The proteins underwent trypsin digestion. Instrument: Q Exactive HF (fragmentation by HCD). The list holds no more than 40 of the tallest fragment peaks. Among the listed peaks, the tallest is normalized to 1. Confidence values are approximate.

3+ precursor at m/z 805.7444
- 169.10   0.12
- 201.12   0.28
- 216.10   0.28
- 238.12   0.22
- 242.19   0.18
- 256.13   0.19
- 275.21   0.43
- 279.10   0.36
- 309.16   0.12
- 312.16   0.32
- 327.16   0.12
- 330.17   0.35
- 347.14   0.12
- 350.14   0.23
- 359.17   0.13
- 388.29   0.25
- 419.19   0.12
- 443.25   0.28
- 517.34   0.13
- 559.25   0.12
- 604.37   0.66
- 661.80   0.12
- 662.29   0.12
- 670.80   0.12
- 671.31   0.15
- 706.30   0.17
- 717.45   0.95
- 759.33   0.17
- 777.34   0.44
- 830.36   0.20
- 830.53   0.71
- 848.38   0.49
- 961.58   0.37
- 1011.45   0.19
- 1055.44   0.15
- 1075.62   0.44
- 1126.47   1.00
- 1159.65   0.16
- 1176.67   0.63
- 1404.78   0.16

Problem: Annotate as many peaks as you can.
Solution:
mz,ion
275.21,y2 +KK
388.29,y3 +I
517.34,y4 +E
604.37,y5 +S
717.45,y6 +I
830.53,y7 +I
961.58,y8 +M
1075.62,y9 +N
1176.67,y10 +T
1404.78,y12 +DI
169.10,b2 +AP
327.16,b4 +GT
777.34,b8
848.38,b9 +A
1011.45,b10 +Y
1126.47,b11 +D
1159.65,y10-NH3
309.16,b4-H2O
559.25,b6-H2O
759.33,b8-H2O
830.36,b9-H2O
201.12,IS internal
216.10,TN internal
238.12,PGT-H2O internal
242.19,IK internal
256.13,PGT internal
279.10,YD internal
312.16,DIT-H2O internal
330.17,DIT internal
347.14,TNM internal
350.14,AYD internal
419.19,PGTY internal
443.25,IISE internal

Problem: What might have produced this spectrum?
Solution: APGTYSAEAYDITNMIISEIKK
Confidence in the match: very likely
Close rivals: PAGTYSAEAYDITNMIISEIKK (long shot)
These differ by one swap of neighbours.